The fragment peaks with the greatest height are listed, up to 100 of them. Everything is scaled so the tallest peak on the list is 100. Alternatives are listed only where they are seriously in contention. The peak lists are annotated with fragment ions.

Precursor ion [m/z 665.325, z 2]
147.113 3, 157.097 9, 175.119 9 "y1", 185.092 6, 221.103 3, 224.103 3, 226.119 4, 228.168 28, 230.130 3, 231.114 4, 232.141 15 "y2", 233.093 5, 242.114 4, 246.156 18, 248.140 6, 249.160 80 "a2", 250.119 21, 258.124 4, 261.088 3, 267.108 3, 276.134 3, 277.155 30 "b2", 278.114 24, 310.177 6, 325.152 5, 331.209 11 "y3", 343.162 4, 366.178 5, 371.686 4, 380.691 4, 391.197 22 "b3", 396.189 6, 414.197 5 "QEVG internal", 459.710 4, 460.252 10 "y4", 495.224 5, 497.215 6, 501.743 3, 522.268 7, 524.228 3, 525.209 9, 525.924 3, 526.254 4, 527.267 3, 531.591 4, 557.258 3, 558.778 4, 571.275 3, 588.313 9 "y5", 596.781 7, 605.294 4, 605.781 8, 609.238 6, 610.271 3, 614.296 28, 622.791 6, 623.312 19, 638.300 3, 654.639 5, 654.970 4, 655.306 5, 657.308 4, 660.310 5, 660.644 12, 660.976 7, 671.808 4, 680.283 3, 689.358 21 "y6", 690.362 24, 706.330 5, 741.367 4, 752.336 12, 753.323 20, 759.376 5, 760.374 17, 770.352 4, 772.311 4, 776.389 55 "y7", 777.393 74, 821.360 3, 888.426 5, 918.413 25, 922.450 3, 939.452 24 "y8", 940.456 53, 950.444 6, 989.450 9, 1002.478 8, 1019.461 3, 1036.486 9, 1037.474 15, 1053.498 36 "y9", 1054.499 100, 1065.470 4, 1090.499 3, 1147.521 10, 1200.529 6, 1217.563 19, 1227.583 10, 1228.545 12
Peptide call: LYNYSTQEVGR
Conf.: 99%
Lower-ranked matches: n/a
Modifications: none; Monoisotopic mass: 1328.6361 Da; Intensity explained: 28%; Backbone bonds with an ion: 9 of 10; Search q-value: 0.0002; Precursor neutral mass: 1328.635 Da; Order not shown by the fragments: L1-Y2
Probable co-eluting peptide: QFEHLDPQNQHTFEAR, 3+, precursor 666.31. Ions: y2 246.156, b2 276.134, y4 522.268, y5 623.312, y6 760.374, b6 770.352, y8 1002.478, y10 1227.583

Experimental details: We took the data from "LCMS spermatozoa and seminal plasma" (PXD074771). Organism of origin: Equus caballus. Sample details: material: seminal plasma. Proteolysis: trypsin. Instrument: Q Exactive HF (fragmentation by HCD).